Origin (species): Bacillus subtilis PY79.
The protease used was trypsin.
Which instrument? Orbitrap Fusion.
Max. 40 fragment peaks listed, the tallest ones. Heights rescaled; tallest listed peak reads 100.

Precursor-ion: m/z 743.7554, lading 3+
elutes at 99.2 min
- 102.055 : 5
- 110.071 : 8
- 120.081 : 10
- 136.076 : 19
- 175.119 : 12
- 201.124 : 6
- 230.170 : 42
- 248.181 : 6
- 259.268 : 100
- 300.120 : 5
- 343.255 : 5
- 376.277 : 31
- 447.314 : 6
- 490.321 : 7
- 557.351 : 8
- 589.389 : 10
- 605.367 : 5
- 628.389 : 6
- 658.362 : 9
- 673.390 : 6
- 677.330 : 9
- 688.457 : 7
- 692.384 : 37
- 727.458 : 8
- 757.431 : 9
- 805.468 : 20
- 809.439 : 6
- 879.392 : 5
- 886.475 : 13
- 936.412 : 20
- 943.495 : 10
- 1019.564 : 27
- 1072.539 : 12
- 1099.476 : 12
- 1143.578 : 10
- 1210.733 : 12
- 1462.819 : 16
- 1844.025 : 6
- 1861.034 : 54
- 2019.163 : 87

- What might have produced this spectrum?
  - [+229.1629]-IAEDVEGEALATLVVNK[+229.1629]: 90%

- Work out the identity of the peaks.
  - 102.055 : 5 imm. E
- 110.071 : 8 ?
- 120.081 : 10 ?
- 136.076 : 19 ?
- 175.119 : 12 ?
- 201.124 : 6 ?
- 230.170 : 42 cleaved tag
- 248.181 : 6 ?
- 259.268 : 100 ?
- 300.120 : 5 ?
- 343.255 : 5 b1
- 376.277 : 31 y1
- 447.314 : 6 ?
- 490.321 : 7 y2
- 557.351 : 8 ?
- 589.389 : 10 y3
- 605.367 : 5 ?
- 628.389 : 6 ?
- 658.362 : 9 b4
- 673.390 : 6 ?
- 677.330 : 9 ?
- 688.457 : 7 y4
- 692.384 : 37 ?
- 727.458 : 8 ?
- 757.431 : 9 b5
- 805.468 : 20 ?
- 809.439 : 6 ?
- 879.392 : 5 ?
- 886.475 : 13 b6
- 936.412 : 20 ?
- 943.495 : 10 b7
- 1019.564 : 27 ?
- 1072.539 : 12 b8
- 1099.476 : 12 ?
- 1143.578 : 10 b9
- 1210.733 : 12 ?
- 1462.819 : 16 ?
- 1844.025 : 6 ?
- 1861.034 : 54 ?
- 2019.163 : 87 ?

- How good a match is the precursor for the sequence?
  A theoretical m/z of 743.7629 puts the error at -10.1 ppm.

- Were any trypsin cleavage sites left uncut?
  No missed cleavages.

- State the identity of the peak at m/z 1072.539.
  m/z: 1072.539 | Ion: b8 | Description: the first 8 residues (IAEDVEGE), charge 1+